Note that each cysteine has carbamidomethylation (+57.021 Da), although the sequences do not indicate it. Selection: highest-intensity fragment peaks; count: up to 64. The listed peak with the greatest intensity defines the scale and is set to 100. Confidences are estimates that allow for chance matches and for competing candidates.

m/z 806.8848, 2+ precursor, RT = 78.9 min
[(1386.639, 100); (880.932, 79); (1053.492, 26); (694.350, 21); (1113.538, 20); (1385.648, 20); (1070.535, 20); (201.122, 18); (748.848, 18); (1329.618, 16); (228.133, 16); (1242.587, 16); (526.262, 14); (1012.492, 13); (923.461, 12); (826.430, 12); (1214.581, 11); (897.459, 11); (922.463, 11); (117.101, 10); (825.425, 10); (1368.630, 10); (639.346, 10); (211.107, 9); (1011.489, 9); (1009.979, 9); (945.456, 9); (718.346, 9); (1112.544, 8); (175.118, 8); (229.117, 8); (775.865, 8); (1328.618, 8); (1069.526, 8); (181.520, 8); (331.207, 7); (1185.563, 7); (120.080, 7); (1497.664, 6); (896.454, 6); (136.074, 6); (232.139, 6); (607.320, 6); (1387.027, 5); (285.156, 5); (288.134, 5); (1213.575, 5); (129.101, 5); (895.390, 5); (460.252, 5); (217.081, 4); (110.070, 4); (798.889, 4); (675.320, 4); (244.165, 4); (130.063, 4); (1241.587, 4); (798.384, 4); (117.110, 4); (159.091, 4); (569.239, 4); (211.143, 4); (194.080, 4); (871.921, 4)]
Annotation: 120.080 immonium F, 175.118 y1, 211.107 b2-NH3, 228.133 b2, 232.139 y2, 285.156 b3, 331.207 y3, 460.252 y4, 526.262 y9-H2O(2+), 607.320 y5, 694.350 y6, 748.848 y14-NH3(2+), 798.384 precursor-NH3(2+), 798.889 precursor-NH3(2+) 13C, 922.463 y8, 923.461 y8 13C, 1069.526 y9, 1241.587 y11, 1328.618 y12, 1368.630 y13-NH3, 1385.648 y13
Plausible peptides:
* VQGSGDFDISFEVGR	99%
Modifications: none
Elemental formula: C70H105N19O25
Error: +1.3 ppm
Share of listed intensity explained: 27%
Bond coverage: 11 of 14
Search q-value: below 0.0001
Protein: MAG1 (MAG1, S8F4K6)
Precursor neutral mass: 1611.755 Da
Order not shown by the fragments: V1-Q2, G5-D6, D8-I9
Likely interfering peptide: DLGNTTDAWISTYR (2+, m/z 806.88): 229.117 b2, 639.346 y5, 825.425 y6, 1011.489 y8, 1112.544 y9

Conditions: This sample is of Toxoplasma gondii ME49 origin. The peptides come from proteins digested with trypsin. The mass spectrometer used for acquisition was Orbitrap Eclipse.